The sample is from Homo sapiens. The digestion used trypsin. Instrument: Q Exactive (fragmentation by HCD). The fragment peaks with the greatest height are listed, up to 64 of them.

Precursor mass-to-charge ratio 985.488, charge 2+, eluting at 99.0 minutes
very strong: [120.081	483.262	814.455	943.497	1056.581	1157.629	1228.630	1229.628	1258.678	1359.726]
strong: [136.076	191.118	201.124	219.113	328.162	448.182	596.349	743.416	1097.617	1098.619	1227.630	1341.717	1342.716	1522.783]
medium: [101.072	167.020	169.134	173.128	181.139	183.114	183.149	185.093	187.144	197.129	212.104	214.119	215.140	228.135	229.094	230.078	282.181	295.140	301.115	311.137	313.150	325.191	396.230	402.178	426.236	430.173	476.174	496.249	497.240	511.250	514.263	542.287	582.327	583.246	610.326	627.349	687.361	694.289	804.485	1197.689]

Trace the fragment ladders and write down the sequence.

Given a precursor m/z of 985.488 and a charge of 2+, the neutral mass equals 1968.961 Da.

We read the y series from the C-terminus, starting from water plus a proton (19.018):
y1 181.139: +162.121 = R(+6.02)
y3 325.191: +144.052 = tentatively G + S, order unknown
y4 396.230: +71.039 = A
y5 483.262: +87.032 = S
y6 596.349: +113.087 = L/I
y7 743.416: +147.067 = F
y8 814.455: +71.039 = A
y9 943.497: +129.042 = E
y10 1056.581: +113.084 = L/I
y11 1157.629: +101.048 = T
y12 1258.678: +101.049 = T
y13 1359.726: +101.048 = T
y14 1522.783: +163.057 = Y
The gap from the last y ion to the whole peptide (MH+) is 447.19, which corresponds to residues not identified by this step

b series, N-terminal residue first, counted from a proton (1.007):
b2 219.113: +218.106 = tentatively A + F, order unknown
b? 448.182: +229.069 = tentatively D + N, order unknown

The steps fix [218.106 Da][229.069 Da]YTTTLEAFLSA[144.052 Da]R(+6), where a mass stands for residues that they leave open. Mass does not tell L from I, so L stands for either.

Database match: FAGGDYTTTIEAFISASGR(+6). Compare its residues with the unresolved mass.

218.106 = FA (calculated 218.106)
229.069 = GGD (calculated 229.070)
144.052 = SG (calculated 144.053)
Total: 1968.952 Da calculated, 1968.961 Da from the precursor.

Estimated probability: 99%
Peaks accounted for:
181.14	y1
325.19	y3
396.23	y4
483.26	y5
596.35	y6
743.42	y7
814.46	y8
943.50	y9
1056.58	y10
1157.63	y11
1258.68	y12
1359.73	y13
1522.78	y14
219.11	b2
448.18	b5
1341.72	y13-H2O
430.17	b5-H2O
694.29	b7-H2O
191.12	a2
173.13	internal IS-CO
183.11	internal IS-H2O
187.14	internal TI-CO
197.13	internal TI-H2O
201.12	internal IS
215.14	internal TI
230.08	internal GGD
301.12	internal AGGD
120.08	imm(F)
136.08	imm(Y)
1342.72	y13-H2O M+1